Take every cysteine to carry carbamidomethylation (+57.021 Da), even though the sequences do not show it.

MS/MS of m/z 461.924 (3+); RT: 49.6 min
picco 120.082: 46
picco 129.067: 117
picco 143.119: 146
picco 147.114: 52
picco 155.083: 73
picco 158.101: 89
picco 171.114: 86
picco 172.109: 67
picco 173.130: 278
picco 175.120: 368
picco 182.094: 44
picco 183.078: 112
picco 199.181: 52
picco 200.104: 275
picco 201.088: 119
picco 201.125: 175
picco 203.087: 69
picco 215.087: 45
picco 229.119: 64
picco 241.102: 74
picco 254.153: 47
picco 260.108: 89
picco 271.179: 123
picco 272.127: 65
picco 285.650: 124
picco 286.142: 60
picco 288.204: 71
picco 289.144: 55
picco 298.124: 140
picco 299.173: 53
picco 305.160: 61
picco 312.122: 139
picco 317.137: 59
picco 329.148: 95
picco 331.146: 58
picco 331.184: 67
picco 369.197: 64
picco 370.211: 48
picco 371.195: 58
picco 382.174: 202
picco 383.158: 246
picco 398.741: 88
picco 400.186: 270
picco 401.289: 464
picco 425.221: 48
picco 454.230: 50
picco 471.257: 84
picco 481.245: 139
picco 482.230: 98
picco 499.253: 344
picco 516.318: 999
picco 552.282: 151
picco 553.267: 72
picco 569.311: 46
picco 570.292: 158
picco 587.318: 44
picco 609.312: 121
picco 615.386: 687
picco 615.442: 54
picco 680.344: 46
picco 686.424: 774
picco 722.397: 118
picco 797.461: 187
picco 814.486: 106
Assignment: QAEAVAQAVDLLR (99%)
Share of listed intensity explained: 77% | Cleavages seen: 11 of 12 | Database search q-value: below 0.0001 | From protein: Regulatory protein zeste (LOC113498421, A0A7E5W0Y7) | Location: 166-178 | Protein's organism: Trichoplusia ni | Order not shown by the fragments: Q1-A2
Ions assigned:
y1 175.120
y2 288.204
y3 401.289
y4 516.318
y5 615.386
y6 686.424
y7 814.486
b2 200.104
b3 329.148
b4 400.186
b5 499.253
b6 570.292
y2-NH3 271.179
y7-NH3 797.461
y7-H2O 2+ 398.741
b2-H2O 182.094
b2-NH3 183.078
b3-NH3 312.122
b4-H2O 382.174
b4-NH3 383.158
b5-H2O 481.245
b5-NH3 482.230
b6-H2O 552.282
b6-NH3 553.267
b7-H2O 680.344
a2 172.109
a5 471.257
internal AV-CO 143.119
internal AV 171.114
internal AE 201.088
internal DL-CO 201.125
internal DL 229.119
internal AEA 272.127
internal AVD 286.142
internal VAQ 299.173
internal AVAQ 370.211
internal AEAV 371.195

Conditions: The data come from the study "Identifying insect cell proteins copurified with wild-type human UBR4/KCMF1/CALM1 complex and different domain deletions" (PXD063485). The sample material stems from Trichoplusia ni. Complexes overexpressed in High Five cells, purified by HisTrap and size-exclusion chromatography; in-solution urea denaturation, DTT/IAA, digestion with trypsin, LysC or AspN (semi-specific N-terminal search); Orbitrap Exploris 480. Conditions of this sample: strain: High Five cells; material: purified recombinant human UBR4/KCMF1/CALM1 complex with copurified insect proteins; extract: HisTrap affinity and size-exclusion purification. Protease used: trypsin. The instrument in this experiment was Orbitrap Exploris 480; ions were fragmented by HCD.